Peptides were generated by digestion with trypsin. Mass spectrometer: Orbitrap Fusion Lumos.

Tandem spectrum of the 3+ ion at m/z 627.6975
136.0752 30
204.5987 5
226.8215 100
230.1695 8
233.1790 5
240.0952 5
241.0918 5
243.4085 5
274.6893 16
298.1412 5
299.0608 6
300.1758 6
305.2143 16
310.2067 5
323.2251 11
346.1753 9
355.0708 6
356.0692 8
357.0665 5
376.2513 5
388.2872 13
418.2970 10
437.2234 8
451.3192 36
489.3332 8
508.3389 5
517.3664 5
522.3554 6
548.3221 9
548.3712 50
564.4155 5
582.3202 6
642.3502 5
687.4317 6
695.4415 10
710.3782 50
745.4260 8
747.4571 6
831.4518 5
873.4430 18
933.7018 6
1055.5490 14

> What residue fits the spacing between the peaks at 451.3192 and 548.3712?
The gap is 97.0520, which matches proline (P), residue mass 97.0528.

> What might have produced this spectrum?
[TMTpro]-GYGQYLSLFPK[TMTpro] (prob. 0.99)

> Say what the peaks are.
136.08 Y immonium, 274.69 y2^2, 305.21 whole tag, 451.32 y1, 548.37 y2, 582.32 b3, 695.44 y3, 710.38 b4, 873.44 b5, 1055.55 b7-H2O

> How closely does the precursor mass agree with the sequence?
The calculated m/z comes out at 627.6970, for an error of +0.7 ppm.

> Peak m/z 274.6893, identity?
m/z: 274.6893 | Ion: y2^2 | Description: the last 2 residues (PK), charge 2+